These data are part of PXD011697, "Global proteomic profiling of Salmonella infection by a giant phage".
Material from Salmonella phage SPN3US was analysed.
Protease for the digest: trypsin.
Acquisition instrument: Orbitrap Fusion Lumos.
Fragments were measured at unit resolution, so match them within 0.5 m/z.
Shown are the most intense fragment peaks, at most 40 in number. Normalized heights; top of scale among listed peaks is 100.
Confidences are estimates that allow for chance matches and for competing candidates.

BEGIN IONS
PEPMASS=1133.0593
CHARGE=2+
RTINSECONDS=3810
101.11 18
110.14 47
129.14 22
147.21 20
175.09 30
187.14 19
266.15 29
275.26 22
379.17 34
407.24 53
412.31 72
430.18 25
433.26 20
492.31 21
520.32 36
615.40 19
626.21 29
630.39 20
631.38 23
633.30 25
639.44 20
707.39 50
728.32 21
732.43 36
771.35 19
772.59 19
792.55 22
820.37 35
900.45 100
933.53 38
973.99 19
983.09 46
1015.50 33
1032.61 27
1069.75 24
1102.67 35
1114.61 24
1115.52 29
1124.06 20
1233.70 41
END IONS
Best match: TAQPGDHILVMSN[Deamidated]GGFGGIHQK
Confidence in the match: 98%
Modifications: deamidation on N13 | Molecular formula: C98H153N29O31S | Precursor mass error: +1.4 ppm | Backbone bonds with an ion: 12 of 21 | Precursor neutral mass: 2264.104 Da
Fragment matches: 110.14 = imm H | 129.14 = y1-H2O | 147.21 = y1 | 275.26 = y2 | 412.31 = y3 | 626.21 = b12++ | 639.44 = y6 | 707.39 = b7 | 792.55 = a8 | 820.37 = b8 | 900.45 = y9 | 933.53 = b9 | 973.99 = y19-H2O++ | 983.09 = y19++ | 1015.50 = y10 | 1032.61 = b10 | 1102.67 = y11 | 1124.06 = parent-H2O++ | 1233.70 = y12